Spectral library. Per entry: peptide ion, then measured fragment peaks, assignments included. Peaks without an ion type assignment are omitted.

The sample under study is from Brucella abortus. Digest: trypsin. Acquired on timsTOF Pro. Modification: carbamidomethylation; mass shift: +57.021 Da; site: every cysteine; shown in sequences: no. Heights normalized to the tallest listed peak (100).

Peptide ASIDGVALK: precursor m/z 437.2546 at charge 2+
[244.16, 12] "y5^2"
[331.23, 15] "y3"
[358.22, 8] "y7^2"
[426.20, 17] "b5-H2O"
[430.29, 7] "y4"
[487.32, 29] "y5"
[602.35, 100] "y6"
[715.44, 34] "y7"
[802.46, 18] "y8"
Confidence: 0.99

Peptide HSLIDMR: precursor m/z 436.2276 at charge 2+
[225.10, 12] "b2"
[247.08, 4] "int. DM"
[289.13, 9] "y2-NH3"
[306.16, 83] "y2"
[310.19, 3] "a3"
[338.18, 7] "b3"
[421.19, 7] "y3"
[517.24, 8] "y4-NH3"
[534.27, 11] "y4"
[548.29, 9] "b5-H2O"
[566.30, 21] "b5"
[630.33, 4] "y5-NH3"
[647.36, 71] "y5"
[716.38, 7] "y6-H2O"
[717.37, 7] "y6-NH3"
[734.39, 100] "y6"
[871.44, 25] "prec"
Confidence: 0.99

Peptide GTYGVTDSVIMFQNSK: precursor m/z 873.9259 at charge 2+
[304.13, 57] "b3-H2O"
[348.19, 22] "y3"
[361.15, 16] "b4-H2O"
[379.16, 56] "b4"
[450.24, 45] "a5"
[459.22, 14] "y4-NH3"
[460.21, 44] "b5-H2O"
[476.25, 45] "y4"
[478.23, 33] "b5"
[579.28, 60] "b6"
[623.32, 30] "y5"
[694.31, 30] "b7"
[704.86, 17] "y13-NH3^2"
[754.35, 93] "y6"
[865.42, 17] "prec-NH3^2"
[867.43, 100] "y7"
[993.49, 42] "b10"
[1053.54, 35] "y9"
[1252.60, 14] "y11-NH3"
[1368.69, 30] "y12"
Confidence: 0.99

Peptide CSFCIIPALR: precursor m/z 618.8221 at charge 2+
[230.06, 15] "b2-H2O"
[377.12, 30] "b3-H2O"
[395.14, 19] "b3"
[456.29, 100] "y4"
[569.38, 59] "y5"
[682.46, 68] "y6"
[842.50, 100] "y7"
[989.56, 24] "y8"
Confidence: 0.90